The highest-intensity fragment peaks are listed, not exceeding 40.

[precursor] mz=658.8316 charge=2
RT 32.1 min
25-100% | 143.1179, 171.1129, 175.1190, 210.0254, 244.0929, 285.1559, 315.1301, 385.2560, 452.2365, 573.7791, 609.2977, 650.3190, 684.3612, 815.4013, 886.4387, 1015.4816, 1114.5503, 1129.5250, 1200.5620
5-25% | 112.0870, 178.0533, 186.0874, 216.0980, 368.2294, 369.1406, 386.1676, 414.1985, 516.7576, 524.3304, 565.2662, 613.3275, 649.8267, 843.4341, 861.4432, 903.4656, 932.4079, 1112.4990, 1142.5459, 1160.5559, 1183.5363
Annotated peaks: 175.1190 is y1, 385.2560 is y3, 903.4656 is y7, 452.2365 is y7 2+, 516.7576 is y8 2+, 573.7791 is y9 2+, 609.2977 is y10 2+, 171.1129 is b2, 285.1559 is b3, 414.1985 is b4, 932.4079 is b8, 1142.5459 is b10, 368.2294 is y3-NH3, 524.3304 is y4-NH3, 684.3612 is y5-NH3, 815.4013 is y6-NH3, 886.4387 is y7-NH3, 1015.4816 is y8-NH3, 1129.5250 is y9-NH3, 565.2662 is y9-NH3 2+, 1200.5620 is y10-NH3, 143.1179 is a2, 1114.5503 is a10, 649.8267 is prec-H2O 2+, 650.3190 is prec-NH3 2+, 186.0874 is int(AN), 216.0980 is int(NE-CO), 244.0929 is int(NE), 315.1301 is int(ANE), 386.1676 is int(ANEA), 112.0870 is immonium R-NH3
Candidate: VANEAMC[Carbamidomethyl]RPIR
Match confidence: 99%
Not ruled out: none
Mods: carbamidomethylation on C7
Calculated mass: 1315.6489 Da
Matched intensity: 89%
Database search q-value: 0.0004
Source protein: 5-oxoprolinase (Oplah, Q8K010)
Position in protein: 460-470
Observed mass: 1315.649 Da
Residues whose order the peaks leave open: A5-R8, P9-I10

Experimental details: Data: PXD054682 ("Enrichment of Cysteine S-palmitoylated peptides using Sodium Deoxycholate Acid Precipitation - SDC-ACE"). Organisms in this study: Acyrthosiphon pisum and Mus musculus. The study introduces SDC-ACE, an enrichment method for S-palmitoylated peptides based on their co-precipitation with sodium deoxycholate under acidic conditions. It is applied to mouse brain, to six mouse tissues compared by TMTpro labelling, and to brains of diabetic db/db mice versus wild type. The proteins were cleaved with trypsin. Precursor fragmentation: HCD.